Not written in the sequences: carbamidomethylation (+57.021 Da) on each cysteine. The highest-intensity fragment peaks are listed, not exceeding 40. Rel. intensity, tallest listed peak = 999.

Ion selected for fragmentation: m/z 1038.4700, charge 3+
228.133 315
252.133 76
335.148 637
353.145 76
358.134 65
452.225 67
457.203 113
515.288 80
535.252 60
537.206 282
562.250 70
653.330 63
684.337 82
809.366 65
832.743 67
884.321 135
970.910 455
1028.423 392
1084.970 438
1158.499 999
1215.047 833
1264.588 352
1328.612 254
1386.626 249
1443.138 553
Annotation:
ion	m/z
y2 +CR	335.148
y4 +SD	537.206
y7 +MTD	884.321
y16²⁺	970.910
y17²⁺ +D	1028.423
y18²⁺ +I	1084.970
y19²⁺ +F	1158.499
y20²⁺ +L	1215.047
y21²⁺ +V	1264.588
y22²⁺ +Q	1328.612
y24²⁺ +ND	1443.138
b2 +NL	228.133
b4 +ND	457.203
b6 +QV	684.337
NDQ internal	358.134
Possible identities:
#1 NLNDQVLFIDQGNRPLFEDMTDSDCR at M+1, probability 90%
Chemical formula: C130H202N38O47S2
Intensity explained: 87%
Backbone bonds with an ion: 11 of 25
From protein: Interleukin-18 (IL18, Q14116)
Precursor neutral mass: 3112.388 Da (M+1 peak)

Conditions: The specimen is from Homo sapiens. Recorded for this sample: material: cultured cells; medium: RPMI 1640 with 10% fetal calf serum. Proteolysis was carried out with trypsin. Tandem mass spectra were obtained by HCD.